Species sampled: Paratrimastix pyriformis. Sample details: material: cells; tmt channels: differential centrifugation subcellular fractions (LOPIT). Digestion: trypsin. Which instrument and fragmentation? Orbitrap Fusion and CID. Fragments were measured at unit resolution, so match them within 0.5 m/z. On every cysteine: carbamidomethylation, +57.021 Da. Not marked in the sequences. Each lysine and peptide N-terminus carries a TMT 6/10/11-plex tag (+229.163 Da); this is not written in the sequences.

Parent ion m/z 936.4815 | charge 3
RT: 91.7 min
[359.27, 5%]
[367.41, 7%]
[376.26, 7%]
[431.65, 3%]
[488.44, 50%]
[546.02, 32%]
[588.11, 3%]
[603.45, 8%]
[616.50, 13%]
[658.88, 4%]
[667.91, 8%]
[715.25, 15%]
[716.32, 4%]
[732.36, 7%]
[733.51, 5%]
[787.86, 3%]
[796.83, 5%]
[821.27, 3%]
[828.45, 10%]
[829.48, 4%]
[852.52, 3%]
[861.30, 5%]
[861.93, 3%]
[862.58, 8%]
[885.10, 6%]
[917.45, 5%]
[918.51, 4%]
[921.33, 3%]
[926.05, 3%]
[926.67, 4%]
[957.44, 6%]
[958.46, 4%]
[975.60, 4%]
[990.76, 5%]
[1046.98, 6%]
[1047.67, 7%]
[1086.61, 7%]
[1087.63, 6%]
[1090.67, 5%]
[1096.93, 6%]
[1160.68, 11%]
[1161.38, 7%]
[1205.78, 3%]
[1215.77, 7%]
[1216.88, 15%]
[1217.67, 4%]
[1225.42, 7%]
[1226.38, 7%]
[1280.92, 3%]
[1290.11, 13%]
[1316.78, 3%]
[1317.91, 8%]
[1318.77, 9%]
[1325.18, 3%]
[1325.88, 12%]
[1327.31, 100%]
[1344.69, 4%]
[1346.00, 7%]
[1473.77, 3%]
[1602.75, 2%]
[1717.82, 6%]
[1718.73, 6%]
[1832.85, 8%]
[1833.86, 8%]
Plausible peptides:
* EEGAVLEEEEEEDDIEKK (very high, 99%)
Modifications: only the fixed ones
Elemental formula: C111[13C]12H198N23[15N]3O47
Theoretical neutral mass: 2806.4216 Da
Matched intensity: 54%
Bonds covered: 16 of 17
Order taken from the database: G3-A4
Fragment ions: 367.41 = y2(2+); 376.26 = y1; 488.44 = b2 or y4(2+); 546.02 = y5(2+); 603.45 = y6(2+); 616.50 = b4; 667.91 = y7(2+); 715.25 = b5; 716.32 = b5 13C; 828.45 = b6; 829.48 = b6 13C; 862.58 = y3; 926.05 = y11(2+); 957.44 = b7; 958.46 = b7 13C; 975.60 = y4; 990.76 = y12(2+); 1086.61 = b8; 1087.63 = b8 13C; 1090.67 = y5; 1096.93 = y14(2+); 1160.68 = y16(2+); 1205.78 = y6; 1215.77 = b9; 1216.88 = b17(2+); 1225.42 = y17(2+); 1317.91 = y7-17; 1344.69 = b10; 1473.77 = b11; 1602.75 = b12; 1717.82 = b13; 1718.73 = b13 13C; 1832.85 = b14; 1833.86 = b14 13C